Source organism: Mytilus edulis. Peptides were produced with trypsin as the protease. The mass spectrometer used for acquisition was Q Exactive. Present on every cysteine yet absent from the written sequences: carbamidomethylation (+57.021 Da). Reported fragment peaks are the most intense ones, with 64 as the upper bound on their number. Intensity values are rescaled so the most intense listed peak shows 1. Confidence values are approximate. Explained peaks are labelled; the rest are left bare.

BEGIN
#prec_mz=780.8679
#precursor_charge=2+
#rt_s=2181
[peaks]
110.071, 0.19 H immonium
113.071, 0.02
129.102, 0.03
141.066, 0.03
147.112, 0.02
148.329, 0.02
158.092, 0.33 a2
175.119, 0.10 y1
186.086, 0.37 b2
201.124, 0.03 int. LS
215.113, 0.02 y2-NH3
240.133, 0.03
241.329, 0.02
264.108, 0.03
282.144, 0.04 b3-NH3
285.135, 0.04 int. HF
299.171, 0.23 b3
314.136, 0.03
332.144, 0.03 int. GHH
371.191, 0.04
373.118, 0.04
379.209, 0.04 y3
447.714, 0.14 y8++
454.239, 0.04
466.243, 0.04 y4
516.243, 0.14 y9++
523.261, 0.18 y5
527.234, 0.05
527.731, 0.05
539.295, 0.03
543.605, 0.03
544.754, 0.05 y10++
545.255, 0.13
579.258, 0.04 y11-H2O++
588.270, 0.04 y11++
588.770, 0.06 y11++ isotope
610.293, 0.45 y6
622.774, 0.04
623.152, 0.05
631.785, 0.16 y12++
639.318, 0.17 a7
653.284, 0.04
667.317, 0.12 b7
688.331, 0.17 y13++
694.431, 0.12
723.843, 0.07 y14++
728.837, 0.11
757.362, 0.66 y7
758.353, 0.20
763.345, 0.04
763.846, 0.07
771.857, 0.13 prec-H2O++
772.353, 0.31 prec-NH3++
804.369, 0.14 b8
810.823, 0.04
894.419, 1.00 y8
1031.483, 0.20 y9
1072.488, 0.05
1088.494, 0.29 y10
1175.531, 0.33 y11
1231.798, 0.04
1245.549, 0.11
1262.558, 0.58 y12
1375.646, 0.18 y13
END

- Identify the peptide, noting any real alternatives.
  NALSSGHHFSGSFGR 99%

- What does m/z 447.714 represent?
  The peak at m/z 447.714 is y8++: the last 8 residues (HFSGSFGR), charge 2+.

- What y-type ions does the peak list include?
  y1, y3, y4, y5, y6, y7, y8, y9, y10, y11, y12, y13 and y14.